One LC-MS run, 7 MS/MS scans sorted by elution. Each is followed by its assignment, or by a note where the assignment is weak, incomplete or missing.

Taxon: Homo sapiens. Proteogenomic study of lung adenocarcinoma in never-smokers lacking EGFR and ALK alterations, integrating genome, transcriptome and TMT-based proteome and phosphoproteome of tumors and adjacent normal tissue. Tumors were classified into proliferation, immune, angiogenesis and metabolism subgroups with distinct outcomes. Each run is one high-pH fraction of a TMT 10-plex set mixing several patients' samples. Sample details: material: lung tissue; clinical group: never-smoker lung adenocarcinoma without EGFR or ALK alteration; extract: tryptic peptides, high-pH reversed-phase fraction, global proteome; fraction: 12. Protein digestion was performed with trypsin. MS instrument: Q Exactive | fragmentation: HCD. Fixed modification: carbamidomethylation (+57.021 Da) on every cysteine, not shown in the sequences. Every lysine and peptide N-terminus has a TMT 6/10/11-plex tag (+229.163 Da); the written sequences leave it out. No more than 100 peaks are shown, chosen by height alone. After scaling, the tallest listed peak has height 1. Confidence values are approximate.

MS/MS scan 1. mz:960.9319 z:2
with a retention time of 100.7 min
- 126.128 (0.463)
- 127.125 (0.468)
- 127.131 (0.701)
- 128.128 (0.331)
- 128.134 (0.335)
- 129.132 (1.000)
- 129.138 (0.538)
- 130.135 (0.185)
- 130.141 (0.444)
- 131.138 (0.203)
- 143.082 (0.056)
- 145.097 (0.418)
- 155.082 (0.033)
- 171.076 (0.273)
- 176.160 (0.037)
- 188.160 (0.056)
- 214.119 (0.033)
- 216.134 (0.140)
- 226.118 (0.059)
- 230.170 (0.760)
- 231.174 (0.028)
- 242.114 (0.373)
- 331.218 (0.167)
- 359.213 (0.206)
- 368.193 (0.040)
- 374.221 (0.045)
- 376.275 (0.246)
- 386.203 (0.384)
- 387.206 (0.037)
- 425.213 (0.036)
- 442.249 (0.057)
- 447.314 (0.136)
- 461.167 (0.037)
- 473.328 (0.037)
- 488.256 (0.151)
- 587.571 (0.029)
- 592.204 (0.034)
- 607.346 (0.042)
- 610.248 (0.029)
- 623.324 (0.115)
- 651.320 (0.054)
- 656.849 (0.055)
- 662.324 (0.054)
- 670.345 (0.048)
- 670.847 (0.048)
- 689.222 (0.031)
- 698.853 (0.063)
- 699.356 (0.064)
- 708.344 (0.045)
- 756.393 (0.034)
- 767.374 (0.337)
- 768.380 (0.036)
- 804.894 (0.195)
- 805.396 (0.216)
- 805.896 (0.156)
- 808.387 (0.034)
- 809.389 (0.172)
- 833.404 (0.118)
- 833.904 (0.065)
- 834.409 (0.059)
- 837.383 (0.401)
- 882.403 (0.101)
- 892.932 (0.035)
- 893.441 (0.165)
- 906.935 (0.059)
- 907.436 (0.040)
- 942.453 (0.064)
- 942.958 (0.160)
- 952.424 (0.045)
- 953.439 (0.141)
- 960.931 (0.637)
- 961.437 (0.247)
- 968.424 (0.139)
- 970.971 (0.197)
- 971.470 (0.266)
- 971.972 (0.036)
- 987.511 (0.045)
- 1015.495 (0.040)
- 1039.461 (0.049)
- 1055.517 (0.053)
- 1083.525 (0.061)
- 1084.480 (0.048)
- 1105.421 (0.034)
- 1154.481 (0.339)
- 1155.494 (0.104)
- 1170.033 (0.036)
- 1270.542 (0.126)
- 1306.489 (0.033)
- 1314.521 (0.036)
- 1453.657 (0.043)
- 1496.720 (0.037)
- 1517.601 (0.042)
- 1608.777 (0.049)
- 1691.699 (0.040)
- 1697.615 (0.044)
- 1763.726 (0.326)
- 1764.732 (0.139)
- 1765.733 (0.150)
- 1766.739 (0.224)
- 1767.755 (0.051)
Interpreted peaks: [(376.275, "y1 +K"), (447.314, "y2 +A"), (607.346, "y3 +C"), (767.374, "y4 +C"), (882.403, "y5 +D"), (953.439, "y6 +A"), (1084.480, "y7 +M"), (1270.542, "y9 +GE"), (359.213, "b1 +E"), (488.256, "b2 +T[+27.9949]"), (651.320, "b3 +Y"), (708.344, "b4 +G"), (837.383, "b5 +E"), (968.424, "b6 +M"), (1039.461, "b7 +A"), (1154.481, "b8 +D"), (1314.521, "b9 +C"), (331.218, "a1"), (623.324, "a3"), (809.389, "a5"), (952.424, "prec-NH3²⁺"), (960.931, "prec²⁺"), (230.170, "intact tag"), (126.128, "reporter ion"), (127.125, "reporter ion"), (127.131, "reporter ion"), (128.128, "reporter ion"), (128.134, "reporter ion"), (129.132, "reporter ion"), (129.138, "reporter ion"), (130.135, "reporter ion"), (130.141, "reporter ion"), (131.138, "reporter ion"), (231.174, "intact tag M+1"), (768.380, "y4 M+1"), (961.437, "prec²⁺ M+1"), (1155.494, "b8 M+1")]
Potential peptides:
- ET[+27.9949]YGEMADCCAK, fairly high, 90%
PTMs: formylation on T2
Share of listed intensity explained: 62%
Protein: Albumin (ALB, P02768)

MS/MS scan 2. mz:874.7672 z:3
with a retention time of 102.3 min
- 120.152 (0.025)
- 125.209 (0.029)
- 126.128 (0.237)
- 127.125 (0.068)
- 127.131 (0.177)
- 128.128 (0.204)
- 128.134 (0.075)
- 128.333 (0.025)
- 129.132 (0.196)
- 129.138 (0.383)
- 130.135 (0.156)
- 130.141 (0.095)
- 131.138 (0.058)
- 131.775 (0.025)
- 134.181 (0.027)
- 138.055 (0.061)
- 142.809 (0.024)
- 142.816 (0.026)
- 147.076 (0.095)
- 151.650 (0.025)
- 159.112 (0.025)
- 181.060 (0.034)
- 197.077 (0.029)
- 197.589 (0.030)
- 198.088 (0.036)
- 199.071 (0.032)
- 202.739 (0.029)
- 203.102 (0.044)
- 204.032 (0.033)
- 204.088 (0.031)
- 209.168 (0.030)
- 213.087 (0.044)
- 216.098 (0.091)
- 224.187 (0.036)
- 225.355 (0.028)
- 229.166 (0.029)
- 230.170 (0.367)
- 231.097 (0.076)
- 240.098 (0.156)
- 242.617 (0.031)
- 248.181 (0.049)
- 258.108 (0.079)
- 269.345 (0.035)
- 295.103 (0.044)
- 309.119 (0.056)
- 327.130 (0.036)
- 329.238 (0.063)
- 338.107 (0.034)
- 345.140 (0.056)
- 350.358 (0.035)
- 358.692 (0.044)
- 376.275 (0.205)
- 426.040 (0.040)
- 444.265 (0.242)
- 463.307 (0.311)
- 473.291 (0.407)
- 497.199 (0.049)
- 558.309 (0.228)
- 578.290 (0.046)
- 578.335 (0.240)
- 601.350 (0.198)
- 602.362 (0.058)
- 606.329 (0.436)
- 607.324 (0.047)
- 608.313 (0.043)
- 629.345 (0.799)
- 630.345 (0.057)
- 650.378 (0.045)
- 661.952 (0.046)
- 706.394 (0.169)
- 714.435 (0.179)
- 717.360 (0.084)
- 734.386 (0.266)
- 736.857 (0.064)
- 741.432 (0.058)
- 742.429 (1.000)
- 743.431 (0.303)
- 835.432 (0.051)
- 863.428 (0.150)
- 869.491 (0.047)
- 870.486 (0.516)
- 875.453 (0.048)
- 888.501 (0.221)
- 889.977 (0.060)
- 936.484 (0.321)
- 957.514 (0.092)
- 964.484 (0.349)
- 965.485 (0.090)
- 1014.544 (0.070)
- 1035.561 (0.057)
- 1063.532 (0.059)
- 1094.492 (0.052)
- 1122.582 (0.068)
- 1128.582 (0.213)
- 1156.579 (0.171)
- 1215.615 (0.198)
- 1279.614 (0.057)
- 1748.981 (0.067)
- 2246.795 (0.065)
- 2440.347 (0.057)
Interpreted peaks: none
Potential peptides: unidentified

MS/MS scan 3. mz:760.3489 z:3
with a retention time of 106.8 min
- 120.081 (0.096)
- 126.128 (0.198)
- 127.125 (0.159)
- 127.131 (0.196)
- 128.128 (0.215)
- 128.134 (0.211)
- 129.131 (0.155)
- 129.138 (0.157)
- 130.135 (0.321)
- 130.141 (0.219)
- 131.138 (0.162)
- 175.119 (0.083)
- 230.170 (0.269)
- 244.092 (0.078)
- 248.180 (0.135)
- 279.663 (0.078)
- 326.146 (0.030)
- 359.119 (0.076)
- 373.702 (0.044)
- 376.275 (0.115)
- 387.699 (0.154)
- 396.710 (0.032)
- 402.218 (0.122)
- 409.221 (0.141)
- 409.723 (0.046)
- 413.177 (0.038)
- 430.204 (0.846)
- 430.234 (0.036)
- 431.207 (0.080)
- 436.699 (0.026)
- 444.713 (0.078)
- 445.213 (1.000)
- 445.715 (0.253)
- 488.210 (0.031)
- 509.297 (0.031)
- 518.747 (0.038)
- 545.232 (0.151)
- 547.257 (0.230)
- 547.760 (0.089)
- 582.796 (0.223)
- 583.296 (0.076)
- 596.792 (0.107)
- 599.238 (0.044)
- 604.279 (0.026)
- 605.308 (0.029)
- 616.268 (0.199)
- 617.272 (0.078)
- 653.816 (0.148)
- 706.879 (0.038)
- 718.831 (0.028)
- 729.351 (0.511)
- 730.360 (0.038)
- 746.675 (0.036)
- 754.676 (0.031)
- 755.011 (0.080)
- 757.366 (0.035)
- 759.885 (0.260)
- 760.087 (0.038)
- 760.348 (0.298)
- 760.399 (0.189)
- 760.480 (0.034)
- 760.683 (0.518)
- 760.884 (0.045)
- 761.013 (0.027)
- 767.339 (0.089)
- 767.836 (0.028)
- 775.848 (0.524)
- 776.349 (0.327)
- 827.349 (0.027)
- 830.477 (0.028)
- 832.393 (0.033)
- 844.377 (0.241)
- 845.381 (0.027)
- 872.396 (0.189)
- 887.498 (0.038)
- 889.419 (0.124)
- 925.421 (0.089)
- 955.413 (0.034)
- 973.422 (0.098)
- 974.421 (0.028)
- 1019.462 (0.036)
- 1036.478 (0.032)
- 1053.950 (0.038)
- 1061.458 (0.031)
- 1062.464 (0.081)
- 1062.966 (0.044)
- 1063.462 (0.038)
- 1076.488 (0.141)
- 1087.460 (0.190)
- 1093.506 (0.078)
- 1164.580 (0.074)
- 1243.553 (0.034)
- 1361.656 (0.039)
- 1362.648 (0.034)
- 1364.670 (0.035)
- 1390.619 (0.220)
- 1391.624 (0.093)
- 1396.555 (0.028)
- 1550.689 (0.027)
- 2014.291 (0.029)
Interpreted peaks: [(175.119, "y1 +R"), (430.204, "y4 +SD[-18.0106]A"), (545.232, "y5 +D"), (616.268, "y6 +A"), (729.351, "y7 +L"), (844.377, "y8 +D"), (973.422, "y9 +E"), (1087.460, "y10 +N"), (1243.553, "y12 +GV"), (1390.619, "y13 +F"), (402.218, "b2 +GD"), (279.663, "b3²⁺ +R"), (387.699, "b5²⁺ +SE"), (889.419, "b6 +D"), (445.213, "b6²⁺"), (518.747, "b7²⁺ +F"), (1093.506, "b8 +G"), (547.257, "b8²⁺"), (596.792, "b9²⁺ +V"), (653.816, "b10²⁺ +N"), (1550.689, "b12 +ED"), (775.848, "b12²⁺"), (832.393, "b13²⁺ +L"), (925.421, "b15²⁺ +AD"), (326.146, "y3-NH3"), (413.177, "y4-NH3"), (599.238, "y6-NH3"), (827.349, "y8-NH3"), (955.413, "y9-H2O"), (757.366, "b5-NH3"), (872.396, "b6-NH3"), (436.699, "b6-NH3²⁺"), (1019.462, "b7-NH3"), (1076.488, "b8-NH3"), (767.339, "b12-NH3²⁺"), (754.676, "prec-NH3³⁺"), (760.348, "prec³⁺"), (244.092, "int. NE"), (359.119, "int. NED"), (488.210, "int. DRSE"), (120.081, "immonium F"), (230.170, "intact tag"), (126.128, "reporter ion"), (127.125, "reporter ion"), (127.131, "reporter ion"), (128.128, "reporter ion"), (128.134, "reporter ion"), (129.131, "reporter ion"), (129.138, "reporter ion"), (130.135, "reporter ion"), (130.141, "reporter ion"), (131.138, "reporter ion"), (431.207, "y4 M+1"), (445.715, "b6²⁺ M+1"), (547.760, "b8²⁺ M+1"), (617.272, "y6 M+1"), (730.360, "y7 M+1"), (755.011, "prec-NH3³⁺ M+1"), (760.683, "prec³⁺ M+1"), (761.013, "prec³⁺ M+2"), (767.836, "b12-NH3²⁺ M+1"), (776.349, "b12²⁺ M+1"), (845.381, "y8 M+1"), (974.421, "y9 M+1"), (1391.624, "y13 M+1")]
Potential peptides:
- GDRSEDFGVNEDLADSD[-18.0106]AR, fairly high, 85%
PTMs: dehydration on D17
Share of listed intensity explained: 82%
Protein: Annexin A1 (ANXA1, P04083)

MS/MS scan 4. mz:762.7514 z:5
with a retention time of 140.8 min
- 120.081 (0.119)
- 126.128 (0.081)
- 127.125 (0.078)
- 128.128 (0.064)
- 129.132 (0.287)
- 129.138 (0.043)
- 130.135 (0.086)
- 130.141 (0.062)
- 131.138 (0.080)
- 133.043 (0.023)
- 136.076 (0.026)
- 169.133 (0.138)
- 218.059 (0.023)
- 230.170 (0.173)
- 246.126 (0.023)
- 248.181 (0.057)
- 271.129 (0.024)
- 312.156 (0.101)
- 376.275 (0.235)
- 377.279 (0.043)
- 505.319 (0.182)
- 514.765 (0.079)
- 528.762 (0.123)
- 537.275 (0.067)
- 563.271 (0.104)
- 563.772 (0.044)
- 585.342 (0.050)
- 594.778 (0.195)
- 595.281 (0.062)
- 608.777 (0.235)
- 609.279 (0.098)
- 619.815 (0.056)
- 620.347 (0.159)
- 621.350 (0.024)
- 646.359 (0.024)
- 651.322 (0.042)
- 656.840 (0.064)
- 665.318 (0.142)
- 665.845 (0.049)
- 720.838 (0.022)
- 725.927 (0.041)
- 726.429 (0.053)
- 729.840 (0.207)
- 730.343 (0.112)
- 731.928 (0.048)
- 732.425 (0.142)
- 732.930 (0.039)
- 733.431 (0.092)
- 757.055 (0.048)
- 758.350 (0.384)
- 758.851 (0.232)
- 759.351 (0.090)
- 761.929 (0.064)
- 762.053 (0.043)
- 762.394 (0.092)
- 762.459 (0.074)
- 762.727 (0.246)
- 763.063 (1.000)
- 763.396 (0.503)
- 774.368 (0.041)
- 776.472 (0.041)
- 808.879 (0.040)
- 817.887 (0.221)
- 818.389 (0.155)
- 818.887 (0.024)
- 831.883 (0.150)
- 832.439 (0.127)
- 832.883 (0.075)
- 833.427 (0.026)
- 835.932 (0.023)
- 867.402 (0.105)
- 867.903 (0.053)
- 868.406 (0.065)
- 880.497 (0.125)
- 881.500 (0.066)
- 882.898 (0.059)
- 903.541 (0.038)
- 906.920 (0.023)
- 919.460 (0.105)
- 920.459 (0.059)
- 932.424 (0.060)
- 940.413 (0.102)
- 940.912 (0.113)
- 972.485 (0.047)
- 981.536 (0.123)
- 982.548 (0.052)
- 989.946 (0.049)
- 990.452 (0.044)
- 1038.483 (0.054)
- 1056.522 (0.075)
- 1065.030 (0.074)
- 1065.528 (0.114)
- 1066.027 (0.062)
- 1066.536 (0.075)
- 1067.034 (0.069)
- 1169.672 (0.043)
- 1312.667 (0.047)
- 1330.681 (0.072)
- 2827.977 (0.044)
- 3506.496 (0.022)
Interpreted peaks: [(376.275, "y1 +K"), (505.319, "y2 +E"), (620.347, "y3 +D"), (880.497, "y5 +FL"), (981.536, "y6 +T"), (1330.681, "y9 +PDH"), (665.845, "y9²⁺"), (774.368, "y11²⁺ +GC"), (882.898, "y13²⁺ +GC"), (940.413, "y14²⁺ +D"), (989.946, "y15²⁺ +V"), (646.359, "b4"), (919.460, "b7 +ADS"), (1056.522, "b8 +H"), (528.762, "b8²⁺"), (608.777, "b9²⁺ +C"), (665.318, "b10²⁺ +L"), (729.840, "b11²⁺ +E"), (758.350, "b12²⁺ +G"), (831.883, "b13²⁺ +F"), (867.402, "b14²⁺ +A"), (1312.667, "y9-H2O"), (656.840, "y9-H2O²⁺"), (720.838, "b11-H2O²⁺"), (906.920, "b15-H2O²⁺"), (218.059, "int. GC"), (312.156, "int. PVD"), (120.081, "immonium F"), (133.043, "immonium C(cam)"), (230.170, "intact tag"), (126.128, "reporter ion"), (127.125, "reporter ion"), (128.128, "reporter ion"), (129.132, "reporter ion"), (129.138, "reporter ion"), (130.135, "reporter ion"), (130.141, "reporter ion"), (131.138, "reporter ion"), (377.279, "y1 M+1"), (609.279, "b9²⁺ M+1"), (621.350, "y3 M+1"), (730.343, "b11²⁺ M+1"), (758.851, "b12²⁺ M+1"), (759.351, "b12²⁺ M+2"), (867.903, "b14²⁺ M+1"), (868.406, "b14²⁺ M+2"), (881.500, "y5 M+1"), (920.459, "b7 M+1"), (940.912, "y14²⁺ M+1"), (982.548, "y6 M+1"), (990.452, "y15²⁺ M+1")]
Potential peptides:
- SLSEADSHCLEGFAPVDGCGCPDHTFLDEK with an M+1 precursor, high, 99%
PTMs: only the fixed ones
Share of listed intensity explained: 51%
Protein: Mucin-2 (MUC2, Q02817)

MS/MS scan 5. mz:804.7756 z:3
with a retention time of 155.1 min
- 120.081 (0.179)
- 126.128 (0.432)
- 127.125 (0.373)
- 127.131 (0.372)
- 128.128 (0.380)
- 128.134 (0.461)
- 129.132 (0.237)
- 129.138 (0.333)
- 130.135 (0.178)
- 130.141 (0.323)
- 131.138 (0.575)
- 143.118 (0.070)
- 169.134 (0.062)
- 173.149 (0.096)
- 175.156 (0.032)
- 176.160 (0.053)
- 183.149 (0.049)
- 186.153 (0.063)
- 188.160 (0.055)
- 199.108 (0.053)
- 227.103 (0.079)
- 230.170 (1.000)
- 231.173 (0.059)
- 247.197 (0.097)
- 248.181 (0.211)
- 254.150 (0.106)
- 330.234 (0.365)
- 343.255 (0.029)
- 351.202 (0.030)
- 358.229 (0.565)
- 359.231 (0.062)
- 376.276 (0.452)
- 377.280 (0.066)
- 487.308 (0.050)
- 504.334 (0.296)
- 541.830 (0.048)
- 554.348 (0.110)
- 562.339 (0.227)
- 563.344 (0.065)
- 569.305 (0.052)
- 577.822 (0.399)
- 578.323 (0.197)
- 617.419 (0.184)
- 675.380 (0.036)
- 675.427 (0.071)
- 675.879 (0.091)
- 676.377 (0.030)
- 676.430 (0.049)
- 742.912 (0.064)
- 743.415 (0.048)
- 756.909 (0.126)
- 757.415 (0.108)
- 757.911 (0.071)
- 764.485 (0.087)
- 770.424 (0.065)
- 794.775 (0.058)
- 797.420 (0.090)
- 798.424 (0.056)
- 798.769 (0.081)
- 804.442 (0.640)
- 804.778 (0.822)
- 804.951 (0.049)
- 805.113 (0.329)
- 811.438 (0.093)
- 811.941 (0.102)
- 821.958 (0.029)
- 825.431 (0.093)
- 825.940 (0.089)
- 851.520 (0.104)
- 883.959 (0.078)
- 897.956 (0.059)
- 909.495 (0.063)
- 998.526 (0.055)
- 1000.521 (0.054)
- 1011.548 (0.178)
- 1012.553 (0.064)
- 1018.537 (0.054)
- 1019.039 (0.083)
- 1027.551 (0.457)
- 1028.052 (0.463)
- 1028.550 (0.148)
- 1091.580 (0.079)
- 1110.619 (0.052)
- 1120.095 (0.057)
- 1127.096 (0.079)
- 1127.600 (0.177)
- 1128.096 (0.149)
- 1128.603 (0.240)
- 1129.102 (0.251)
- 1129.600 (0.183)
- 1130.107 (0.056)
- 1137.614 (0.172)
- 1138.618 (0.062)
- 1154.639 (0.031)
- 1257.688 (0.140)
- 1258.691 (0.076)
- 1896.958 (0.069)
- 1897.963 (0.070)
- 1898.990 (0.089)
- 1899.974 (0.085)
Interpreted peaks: [(376.276, "y1 +K"), (504.334, "y2 +Q"), (617.419, "y3 +L"), (764.485, "y4 +F"), (851.520, "y5 +S"), (1011.548, "y6 +C"), (1110.619, "y7 +V"), (1257.688, "y8 +F"), (1027.551, "y15²⁺"), (358.229, "b1 +Q"), (554.348, "b3 +PV"), (770.424, "b5 +SE"), (1154.639, "b8 +RLD"), (577.822, "b8²⁺"), (897.956, "b13²⁺"), (1018.537, "b15²⁺ +LQ"), (487.308, "y2-NH3"), (1019.039, "y15-NH3²⁺"), (909.495, "b6-NH3"), (1137.614, "b8-NH3"), (569.305, "b8-NH3²⁺"), (330.234, "a1"), (798.769, "prec-NH3³⁺"), (804.442, "prec³⁺"), (120.081, "immonium F"), (230.170, "intact tag"), (126.128, "reporter ion"), (127.125, "reporter ion"), (127.131, "reporter ion"), (128.128, "reporter ion"), (128.134, "reporter ion"), (129.132, "reporter ion"), (129.138, "reporter ion"), (130.135, "reporter ion"), (130.141, "reporter ion"), (131.138, "reporter ion"), (231.173, "intact tag M+1"), (359.231, "b1 M+1"), (377.280, "y1 M+1"), (578.323, "b8²⁺ M+1"), (804.778, "prec³⁺ M+1"), (805.113, "prec³⁺ M+2"), (1012.553, "y6 M+1"), (1028.052, "y15²⁺ M+1"), (1028.550, "y15²⁺ M+2"), (1138.618, "b8-NH3 M+1"), (1258.691, "y8 M+1")]
Potential peptides:
- QPVSERLDFVCSFLQK with an M+1 precursor, high, 99%
PTMs: only the fixed ones
Share of listed intensity explained: 72%
Protein: Nuclear mitotic apparatus protein 1 (NUMA1, Q14980)

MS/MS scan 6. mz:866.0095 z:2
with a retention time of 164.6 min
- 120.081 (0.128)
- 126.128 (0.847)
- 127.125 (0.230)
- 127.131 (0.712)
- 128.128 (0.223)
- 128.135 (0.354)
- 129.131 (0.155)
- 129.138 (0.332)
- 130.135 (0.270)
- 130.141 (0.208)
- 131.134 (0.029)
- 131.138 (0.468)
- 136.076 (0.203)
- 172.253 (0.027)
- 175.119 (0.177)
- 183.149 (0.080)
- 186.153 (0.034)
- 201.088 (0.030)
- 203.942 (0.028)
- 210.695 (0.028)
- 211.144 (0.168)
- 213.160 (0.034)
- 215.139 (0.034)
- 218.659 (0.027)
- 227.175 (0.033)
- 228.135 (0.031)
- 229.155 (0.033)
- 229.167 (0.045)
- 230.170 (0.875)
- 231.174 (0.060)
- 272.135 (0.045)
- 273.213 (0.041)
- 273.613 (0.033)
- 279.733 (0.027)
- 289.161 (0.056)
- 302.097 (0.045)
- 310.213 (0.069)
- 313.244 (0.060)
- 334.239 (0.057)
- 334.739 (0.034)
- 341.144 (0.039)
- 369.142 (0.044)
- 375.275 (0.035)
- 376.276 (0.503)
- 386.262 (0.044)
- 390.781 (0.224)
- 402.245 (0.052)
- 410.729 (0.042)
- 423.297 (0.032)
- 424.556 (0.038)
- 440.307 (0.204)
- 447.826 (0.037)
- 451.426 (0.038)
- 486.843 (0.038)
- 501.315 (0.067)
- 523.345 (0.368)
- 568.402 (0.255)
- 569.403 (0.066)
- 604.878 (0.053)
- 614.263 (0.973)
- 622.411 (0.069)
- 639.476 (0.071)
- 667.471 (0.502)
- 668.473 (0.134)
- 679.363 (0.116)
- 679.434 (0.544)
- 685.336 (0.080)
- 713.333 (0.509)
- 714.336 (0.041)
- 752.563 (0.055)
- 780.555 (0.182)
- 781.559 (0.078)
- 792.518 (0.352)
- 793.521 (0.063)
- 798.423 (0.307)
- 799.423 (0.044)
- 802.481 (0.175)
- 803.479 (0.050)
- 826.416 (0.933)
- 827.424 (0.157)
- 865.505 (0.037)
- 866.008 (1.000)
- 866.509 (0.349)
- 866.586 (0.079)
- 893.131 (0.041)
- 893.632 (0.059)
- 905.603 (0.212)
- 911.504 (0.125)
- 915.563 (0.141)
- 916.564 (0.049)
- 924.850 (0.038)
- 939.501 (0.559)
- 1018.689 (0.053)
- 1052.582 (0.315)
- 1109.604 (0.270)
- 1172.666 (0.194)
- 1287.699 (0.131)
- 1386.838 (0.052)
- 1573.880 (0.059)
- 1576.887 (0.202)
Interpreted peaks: [(376.276, "y1 +K"), (523.345, "y2 +F"), (622.411, "y3 +V"), (679.434, "y4 +G"), (792.518, "y5 +I"), (905.603, "y6 +I"), (1018.689, "y7 +I"), (614.263, "b4"), (713.333, "b5 +V"), (826.416, "b6 +I"), (939.501, "b7 +I"), (1052.582, "b8 +I"), (1109.604, "b9 +G"), (685.336, "a5"), (798.423, "a6"), (911.504, "a7"), (866.008, "prec²⁺"), (213.160, "int. VI"), (227.175, "int. II"), (369.142, "int. GD[-18.0106]DV"), (120.081, "immonium F"), (230.170, "intact tag"), (126.128, "reporter ion"), (127.125, "reporter ion"), (127.131, "reporter ion"), (128.128, "reporter ion"), (128.135, "reporter ion"), (129.131, "reporter ion"), (129.138, "reporter ion"), (130.135, "reporter ion"), (130.141, "reporter ion"), (131.134, "reporter ion"), (131.138, "reporter ion"), (231.174, "intact tag M+1"), (714.336, "b5 M+1"), (793.521, "y5 M+1"), (799.423, "a6 M+1"), (827.424, "b6 M+1"), (866.509, "prec²⁺ M+1")]
Potential peptides:
- DGD[-18.0106]DVIIIGVFK, low, 40%
- DGDD[-18.0106]VIIIGVFK, low, 40%
- D[-18.0106]GDDVIIIGVFK, very low, 10%
Protein: Protein disulfide-isomerase A4 (PDIA4, P13667)

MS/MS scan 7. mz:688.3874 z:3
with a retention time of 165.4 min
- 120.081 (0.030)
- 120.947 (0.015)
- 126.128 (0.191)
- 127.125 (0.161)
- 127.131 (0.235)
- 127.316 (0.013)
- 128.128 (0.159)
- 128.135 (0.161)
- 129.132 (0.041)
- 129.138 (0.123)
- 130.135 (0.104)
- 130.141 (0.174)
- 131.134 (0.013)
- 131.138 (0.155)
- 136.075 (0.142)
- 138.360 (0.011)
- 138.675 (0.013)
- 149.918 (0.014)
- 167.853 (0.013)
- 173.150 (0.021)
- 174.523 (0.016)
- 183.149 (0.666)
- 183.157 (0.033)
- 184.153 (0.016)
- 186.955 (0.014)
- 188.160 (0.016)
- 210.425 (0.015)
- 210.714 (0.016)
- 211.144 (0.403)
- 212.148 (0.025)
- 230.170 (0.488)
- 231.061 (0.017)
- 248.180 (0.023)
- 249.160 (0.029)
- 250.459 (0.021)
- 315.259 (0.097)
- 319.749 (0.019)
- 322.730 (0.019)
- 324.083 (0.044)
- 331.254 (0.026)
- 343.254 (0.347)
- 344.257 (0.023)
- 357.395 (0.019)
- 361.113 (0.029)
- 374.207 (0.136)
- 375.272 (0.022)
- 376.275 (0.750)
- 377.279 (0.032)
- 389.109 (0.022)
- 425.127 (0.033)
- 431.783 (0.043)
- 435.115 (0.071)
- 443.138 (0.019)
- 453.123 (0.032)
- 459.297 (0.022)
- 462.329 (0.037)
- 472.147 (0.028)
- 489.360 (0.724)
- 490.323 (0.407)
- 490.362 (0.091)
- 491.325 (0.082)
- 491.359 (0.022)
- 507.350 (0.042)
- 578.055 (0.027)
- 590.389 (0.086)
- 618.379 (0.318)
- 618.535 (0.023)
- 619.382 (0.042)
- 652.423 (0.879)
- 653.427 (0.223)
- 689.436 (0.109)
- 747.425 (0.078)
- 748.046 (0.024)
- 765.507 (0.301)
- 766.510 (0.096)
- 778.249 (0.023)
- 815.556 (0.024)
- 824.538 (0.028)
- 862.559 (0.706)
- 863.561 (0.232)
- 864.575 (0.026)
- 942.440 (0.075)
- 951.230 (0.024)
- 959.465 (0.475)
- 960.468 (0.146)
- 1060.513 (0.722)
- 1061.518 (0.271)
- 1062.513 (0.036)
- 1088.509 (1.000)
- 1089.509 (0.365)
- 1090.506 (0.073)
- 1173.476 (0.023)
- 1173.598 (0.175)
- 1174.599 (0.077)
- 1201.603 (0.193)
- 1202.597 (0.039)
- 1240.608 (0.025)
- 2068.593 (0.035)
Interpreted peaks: [(376.275, "y1 +K"), (489.360, "y2 +L"), (652.423, "y3 +Y"), (765.507, "y4 +L"), (862.559, "y5 +P"), (431.783, "y5²⁺"), (343.254, "b1 +L"), (490.323, "b2 +F"), (618.379, "b3 +Q"), (747.425, "b4 +E"), (959.465, "b6 +DD[-18.0106]"), (1088.509, "b7 +E"), (1201.603, "b8 +I"), (942.440, "b6-NH3"), (315.259, "a1"), (462.329, "a2"), (590.389, "a3"), (1060.513, "a7"), (1173.598, "a8"), (183.149, "int. IP-CO"), (211.144, "int. IP"), (374.207, "int. PLY"), (120.081, "immonium F"), (136.075, "immonium Y"), (230.170, "intact tag"), (126.128, "reporter ion"), (127.125, "reporter ion"), (127.131, "reporter ion"), (128.128, "reporter ion"), (128.135, "reporter ion"), (129.132, "reporter ion"), (129.138, "reporter ion"), (130.135, "reporter ion"), (130.141, "reporter ion"), (131.134, "reporter ion"), (131.138, "reporter ion"), (184.153, "int. IP-CO M+1"), (212.148, "int. IP M+1"), (344.257, "b1 M+1"), (377.279, "y1 M+1"), (490.362, "y2 M+1"), (491.325, "b2 M+1"), (619.382, "b3 M+1"), (653.427, "y3 M+1"), (766.510, "y4 M+1"), (863.561, "y5 M+1"), (960.468, "b6 M+1"), (1061.518, "a7 M+1"), (1062.513, "a7 M+2"), (1089.509, "b7 M+1"), (1090.506, "b7 M+2"), (1174.599, "a8 M+1"), (1202.597, "b8 M+1")]
Potential peptides:
- LFQEDD[-18.0106]EIPLYLK, low, 45%
- LFQED[-18.0106]DEIPLYLK, low, 45%
Protein: Cytochrome c oxidase subunit 7A2, mitochondrial (COX7A2, P14406)